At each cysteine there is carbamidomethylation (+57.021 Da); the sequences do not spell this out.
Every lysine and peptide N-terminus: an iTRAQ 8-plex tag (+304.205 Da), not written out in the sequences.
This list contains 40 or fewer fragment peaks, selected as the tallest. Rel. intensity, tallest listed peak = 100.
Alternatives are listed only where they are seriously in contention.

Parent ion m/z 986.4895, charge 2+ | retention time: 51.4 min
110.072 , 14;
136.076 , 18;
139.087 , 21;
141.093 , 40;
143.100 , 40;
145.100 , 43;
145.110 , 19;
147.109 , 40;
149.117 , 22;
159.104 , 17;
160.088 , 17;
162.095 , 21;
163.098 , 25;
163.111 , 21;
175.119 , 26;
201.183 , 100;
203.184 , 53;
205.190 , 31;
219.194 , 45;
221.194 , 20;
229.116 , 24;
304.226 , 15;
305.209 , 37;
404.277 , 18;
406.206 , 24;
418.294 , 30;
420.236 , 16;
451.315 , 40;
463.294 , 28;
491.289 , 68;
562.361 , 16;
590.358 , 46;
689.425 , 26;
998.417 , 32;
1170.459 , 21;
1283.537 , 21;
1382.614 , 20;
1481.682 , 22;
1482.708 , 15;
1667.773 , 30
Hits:
- WVVIGDENYGEGSSR - 99%
Modifications: only the fixed ones; Precursor error: +0.2 ppm; Explained intensity: 34%; Bonds covered: 7 of 14; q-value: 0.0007; Source protein: Aconitate hydratase, mitochondrial (ACO2, Q99798); Organism: Homo sapiens; Observed mass: 1970.964 Da; Order taken from the database: G5-D6, E7-E11, G12-S14
Matched peaks:
- b1, 491.29
- b2, 590.36
- whole tag, 305.21
- y9, 998.42
- a1, 463.29
- b3, 689.43
- y1, 175.12
- y4, 406.21
- y14, 1481.68
- y12, 1283.54
- y11, 1170.46
- y13, 1382.61
- immonium Y, 136.08
- a2, 562.36

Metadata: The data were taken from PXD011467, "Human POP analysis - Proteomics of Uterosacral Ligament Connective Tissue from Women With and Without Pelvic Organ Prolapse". Taxonomy: Homo sapiens. Experimental condition: material: uterosacral ligament connective tissue. Cleavage enzyme: trypsin. The spectra were recorded on Q Exactive.